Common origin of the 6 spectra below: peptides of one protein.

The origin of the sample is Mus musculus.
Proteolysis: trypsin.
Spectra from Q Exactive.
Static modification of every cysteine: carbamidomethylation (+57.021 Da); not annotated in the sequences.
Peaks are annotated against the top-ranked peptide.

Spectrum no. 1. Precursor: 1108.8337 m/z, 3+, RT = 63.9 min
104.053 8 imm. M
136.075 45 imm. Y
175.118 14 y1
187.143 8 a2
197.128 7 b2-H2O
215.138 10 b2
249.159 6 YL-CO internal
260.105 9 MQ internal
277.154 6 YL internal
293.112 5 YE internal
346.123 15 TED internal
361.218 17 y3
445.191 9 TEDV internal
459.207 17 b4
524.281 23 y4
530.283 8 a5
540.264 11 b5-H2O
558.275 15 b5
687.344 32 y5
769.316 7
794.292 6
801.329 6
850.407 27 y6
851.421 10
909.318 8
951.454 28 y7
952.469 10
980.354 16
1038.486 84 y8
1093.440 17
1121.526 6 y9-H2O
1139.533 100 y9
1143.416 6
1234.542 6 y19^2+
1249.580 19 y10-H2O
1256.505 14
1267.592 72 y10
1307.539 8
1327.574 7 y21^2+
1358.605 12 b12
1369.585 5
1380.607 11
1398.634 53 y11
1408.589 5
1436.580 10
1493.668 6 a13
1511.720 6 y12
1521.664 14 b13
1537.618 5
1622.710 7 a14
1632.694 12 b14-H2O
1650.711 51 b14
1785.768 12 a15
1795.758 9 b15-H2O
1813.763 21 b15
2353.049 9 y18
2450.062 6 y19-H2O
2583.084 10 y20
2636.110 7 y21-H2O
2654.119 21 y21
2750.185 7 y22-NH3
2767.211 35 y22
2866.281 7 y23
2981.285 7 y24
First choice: LTEDVLADDRDDYEYLMQTSTYYYSVR, probability 99%

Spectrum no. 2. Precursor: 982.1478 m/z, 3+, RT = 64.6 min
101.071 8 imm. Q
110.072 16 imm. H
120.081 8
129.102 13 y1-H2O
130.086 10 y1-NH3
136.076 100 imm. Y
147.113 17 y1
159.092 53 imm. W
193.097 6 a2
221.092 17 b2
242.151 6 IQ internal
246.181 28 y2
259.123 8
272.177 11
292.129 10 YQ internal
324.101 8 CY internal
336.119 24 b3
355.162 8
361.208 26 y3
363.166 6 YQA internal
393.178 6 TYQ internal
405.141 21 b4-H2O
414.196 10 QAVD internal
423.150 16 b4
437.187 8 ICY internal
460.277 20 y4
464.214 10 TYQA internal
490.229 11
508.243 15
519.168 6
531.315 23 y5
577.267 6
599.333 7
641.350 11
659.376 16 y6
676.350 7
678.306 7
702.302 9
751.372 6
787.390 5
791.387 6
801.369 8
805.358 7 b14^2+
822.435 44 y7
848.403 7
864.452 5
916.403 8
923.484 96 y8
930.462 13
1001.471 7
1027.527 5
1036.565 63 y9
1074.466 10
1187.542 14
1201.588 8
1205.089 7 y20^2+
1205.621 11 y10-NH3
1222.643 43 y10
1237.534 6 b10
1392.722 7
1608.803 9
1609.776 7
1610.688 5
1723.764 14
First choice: YGDSICYIQHVDTGLWLTYQAVDVK, probability 99%

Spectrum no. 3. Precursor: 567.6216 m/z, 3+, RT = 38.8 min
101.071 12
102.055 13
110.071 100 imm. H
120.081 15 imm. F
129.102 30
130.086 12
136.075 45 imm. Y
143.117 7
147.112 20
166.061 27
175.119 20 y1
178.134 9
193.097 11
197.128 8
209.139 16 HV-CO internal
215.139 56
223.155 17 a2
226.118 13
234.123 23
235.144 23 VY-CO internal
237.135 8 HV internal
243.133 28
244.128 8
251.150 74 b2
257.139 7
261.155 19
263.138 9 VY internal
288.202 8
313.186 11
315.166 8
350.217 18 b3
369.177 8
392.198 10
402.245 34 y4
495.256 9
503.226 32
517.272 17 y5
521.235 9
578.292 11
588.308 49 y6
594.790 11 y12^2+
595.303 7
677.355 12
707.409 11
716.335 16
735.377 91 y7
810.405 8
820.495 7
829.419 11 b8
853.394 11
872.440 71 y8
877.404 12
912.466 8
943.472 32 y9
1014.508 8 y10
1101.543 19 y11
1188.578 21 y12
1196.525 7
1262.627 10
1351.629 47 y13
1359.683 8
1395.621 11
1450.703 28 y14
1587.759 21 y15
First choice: LHVYSSAAHFADVAGR, probability 99%

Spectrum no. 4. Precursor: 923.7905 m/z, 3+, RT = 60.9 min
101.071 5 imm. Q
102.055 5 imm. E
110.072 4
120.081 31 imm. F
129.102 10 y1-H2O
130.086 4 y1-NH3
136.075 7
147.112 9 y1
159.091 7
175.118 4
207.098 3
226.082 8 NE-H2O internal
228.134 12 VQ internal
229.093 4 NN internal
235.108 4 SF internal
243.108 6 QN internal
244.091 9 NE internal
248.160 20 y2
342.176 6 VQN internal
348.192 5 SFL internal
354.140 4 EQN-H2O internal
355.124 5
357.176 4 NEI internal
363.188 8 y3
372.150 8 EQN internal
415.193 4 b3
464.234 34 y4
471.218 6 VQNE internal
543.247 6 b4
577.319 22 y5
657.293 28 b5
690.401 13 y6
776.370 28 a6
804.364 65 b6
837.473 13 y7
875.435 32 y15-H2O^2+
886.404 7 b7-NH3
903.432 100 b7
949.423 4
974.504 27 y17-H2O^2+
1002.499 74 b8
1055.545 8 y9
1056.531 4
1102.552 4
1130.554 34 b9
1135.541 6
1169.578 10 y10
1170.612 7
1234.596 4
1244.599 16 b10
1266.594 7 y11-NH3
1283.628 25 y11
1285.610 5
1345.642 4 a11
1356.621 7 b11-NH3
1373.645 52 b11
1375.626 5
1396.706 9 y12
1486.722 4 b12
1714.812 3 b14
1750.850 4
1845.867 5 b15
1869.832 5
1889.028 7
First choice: REEQNFVVQNEINNMSFLITDTK, probability 99%

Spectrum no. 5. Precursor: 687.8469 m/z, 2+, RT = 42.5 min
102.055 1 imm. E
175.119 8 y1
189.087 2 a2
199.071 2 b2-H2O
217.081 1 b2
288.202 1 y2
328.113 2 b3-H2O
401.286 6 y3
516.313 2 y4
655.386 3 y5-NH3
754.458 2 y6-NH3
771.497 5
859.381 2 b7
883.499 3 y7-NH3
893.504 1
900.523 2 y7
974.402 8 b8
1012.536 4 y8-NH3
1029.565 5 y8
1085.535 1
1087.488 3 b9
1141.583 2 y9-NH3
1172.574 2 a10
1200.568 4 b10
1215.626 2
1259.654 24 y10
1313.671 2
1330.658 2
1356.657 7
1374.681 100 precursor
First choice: DTEEEVRDIIR, probability 99%

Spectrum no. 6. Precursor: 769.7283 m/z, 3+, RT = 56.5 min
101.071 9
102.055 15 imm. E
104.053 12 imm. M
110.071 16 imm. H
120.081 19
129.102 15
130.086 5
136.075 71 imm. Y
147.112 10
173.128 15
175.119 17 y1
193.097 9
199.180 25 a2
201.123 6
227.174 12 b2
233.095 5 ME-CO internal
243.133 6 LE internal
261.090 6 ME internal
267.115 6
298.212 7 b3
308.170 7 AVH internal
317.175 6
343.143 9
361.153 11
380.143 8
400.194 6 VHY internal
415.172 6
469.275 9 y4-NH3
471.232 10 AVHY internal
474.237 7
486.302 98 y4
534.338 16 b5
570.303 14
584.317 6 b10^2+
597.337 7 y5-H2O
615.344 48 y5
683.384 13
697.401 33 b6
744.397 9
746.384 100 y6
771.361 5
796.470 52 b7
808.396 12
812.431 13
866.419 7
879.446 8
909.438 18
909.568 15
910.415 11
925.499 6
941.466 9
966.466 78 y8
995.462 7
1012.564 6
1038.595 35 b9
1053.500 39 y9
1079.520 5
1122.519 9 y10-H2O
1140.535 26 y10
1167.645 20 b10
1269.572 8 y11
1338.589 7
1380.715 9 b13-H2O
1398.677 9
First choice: IIAVHYVLEESSGYMEPTLR, probability 99%

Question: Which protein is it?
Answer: Ryanodine receptor 2 (Ryr2, E9Q401).